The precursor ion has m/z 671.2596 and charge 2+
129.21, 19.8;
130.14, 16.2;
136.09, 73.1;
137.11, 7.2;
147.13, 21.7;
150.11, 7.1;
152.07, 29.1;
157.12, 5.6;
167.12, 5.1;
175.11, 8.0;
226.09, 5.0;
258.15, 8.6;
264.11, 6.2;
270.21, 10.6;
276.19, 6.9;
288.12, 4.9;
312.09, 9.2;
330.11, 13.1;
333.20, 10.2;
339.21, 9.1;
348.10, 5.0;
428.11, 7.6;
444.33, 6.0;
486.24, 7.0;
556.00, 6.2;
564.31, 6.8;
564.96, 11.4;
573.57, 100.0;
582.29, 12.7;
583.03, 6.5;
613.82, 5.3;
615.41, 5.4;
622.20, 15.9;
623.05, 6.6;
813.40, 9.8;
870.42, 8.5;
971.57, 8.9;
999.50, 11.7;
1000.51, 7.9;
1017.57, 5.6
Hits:
1. RLS(ph)FES(ph)EGEK - 0.99
Mods: phosphorylation on S3 and phosphorylation on S6 | Formula: C50H82N14O25P2 | Theoretical neutral mass: 1340.5051 Da | Bond coverage: 4 of 9 | Source protein: Voltage-gated inwardly rectifying potassium channel KCNH7 (Kcnh7, Q9ER47) | Protein's organism: Mus musculus
Peaks accounted for:
* 129.21 = a1 or y1-H2O
* 147.13 = y1
* 258.15 = y2-H2O
* 270.21 = b2
* 276.19 = y2
* 333.20 = y3
* 339.21 = b3-H3PO4
* 486.24 = b4-H3PO4
* 615.41 = b5-H3PO4
* 622.20 = prec-H3PO4^2

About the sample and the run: The sample was obtained from Mus musculus. Instrument used: Orbitrap Fusion Lumos. MS2 resolution: low (0.5 m/z tolerance).